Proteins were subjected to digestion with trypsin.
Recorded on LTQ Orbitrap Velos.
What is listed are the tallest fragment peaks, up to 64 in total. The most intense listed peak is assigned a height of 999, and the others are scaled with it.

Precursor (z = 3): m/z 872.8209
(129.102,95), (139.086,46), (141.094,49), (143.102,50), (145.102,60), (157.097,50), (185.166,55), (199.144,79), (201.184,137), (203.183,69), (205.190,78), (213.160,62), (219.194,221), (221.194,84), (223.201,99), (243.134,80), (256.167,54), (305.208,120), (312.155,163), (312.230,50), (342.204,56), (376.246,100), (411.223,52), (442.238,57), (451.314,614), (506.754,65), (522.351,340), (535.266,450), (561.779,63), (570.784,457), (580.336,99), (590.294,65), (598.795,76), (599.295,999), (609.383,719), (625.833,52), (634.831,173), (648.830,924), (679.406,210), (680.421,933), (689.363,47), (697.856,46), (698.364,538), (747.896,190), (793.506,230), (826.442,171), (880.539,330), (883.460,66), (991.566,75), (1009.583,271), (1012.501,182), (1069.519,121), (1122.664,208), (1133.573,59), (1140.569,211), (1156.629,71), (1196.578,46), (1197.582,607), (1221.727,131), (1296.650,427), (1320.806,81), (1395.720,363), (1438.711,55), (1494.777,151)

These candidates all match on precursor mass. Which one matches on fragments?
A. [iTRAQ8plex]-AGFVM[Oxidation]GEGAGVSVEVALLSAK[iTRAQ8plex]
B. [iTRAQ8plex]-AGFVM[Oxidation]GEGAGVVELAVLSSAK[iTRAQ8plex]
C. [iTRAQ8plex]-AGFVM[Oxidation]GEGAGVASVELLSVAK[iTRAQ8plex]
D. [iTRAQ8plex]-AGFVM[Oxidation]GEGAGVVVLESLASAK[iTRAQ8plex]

D fits best.

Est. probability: 0.99
Matched peaks: 680.421: y4; 609.383: y3; 451.314: y1; 1197.582: b10; 1296.650: b11; 1395.720: b12; 522.351: y2; 880.539: y6; 1009.583: y7; 793.506: y5; 1140.569: b9; 679.406: b4; 1122.664: y8; 1012.501: b7; 826.442: b5; 1494.777: b13; 1221.727: y9; 1069.519: b8; 376.246: b1; 580.336: b3; 129.102: internal-GV-CO; 1320.806: y10; 243.134: internal-LE; 199.144: internal-VV; 991.566: y7-H2O; 883.460: b6; 213.160: internal-VL; 185.166: internal-VL-CO; 157.097: internal-GV